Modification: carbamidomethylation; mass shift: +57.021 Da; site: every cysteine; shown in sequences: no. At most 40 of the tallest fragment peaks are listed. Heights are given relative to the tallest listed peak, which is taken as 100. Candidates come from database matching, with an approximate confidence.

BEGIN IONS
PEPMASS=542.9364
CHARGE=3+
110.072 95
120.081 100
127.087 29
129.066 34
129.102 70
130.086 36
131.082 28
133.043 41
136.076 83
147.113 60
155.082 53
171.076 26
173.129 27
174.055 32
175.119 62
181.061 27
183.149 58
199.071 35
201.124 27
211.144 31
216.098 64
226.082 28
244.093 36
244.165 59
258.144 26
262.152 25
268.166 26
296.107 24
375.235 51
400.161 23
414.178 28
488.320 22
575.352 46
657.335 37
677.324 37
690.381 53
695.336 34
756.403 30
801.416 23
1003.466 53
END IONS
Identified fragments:
mz,ion
110.072,immonium H
120.081,immonium F
129.102,y1-H2O
130.086,y1-NH3
133.043,immonium C(cam)
147.113,y1
216.098,a2
226.082,b2-H2O
244.093,b2
244.165,y2
268.166,int. GPI
414.178,int. EFH
657.335,y5
756.403,y6
1003.466,y8
Best candidate: NEGPIISCVEFHPK (0.90)
PTMs: only the fixed ones; Chemical formula: C72H111N19O22S; Calculated mass: 1625.7872 Da; Bond coverage: 6 of 13; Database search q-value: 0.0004; Observed mass: 1625.787 Da; Residues whose order the peaks leave open: N1-E2, G3-I6, S7-C8, E10-H12

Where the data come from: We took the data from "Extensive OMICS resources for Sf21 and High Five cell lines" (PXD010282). Species listed for the study: Spodoptera frugiperda and Trichoplusia ni. Experimental condition: strain: Sf21; material: cells; extract: tryptic peptides, high pH reversed-phase prefractionated; method: MaxQuant Andromeda peak list, HCD FTMS. The peptides result from digestion with trypsin. The peak lists were processed by MaxQuant, which moves fragments of known charge to their 1+ m/z.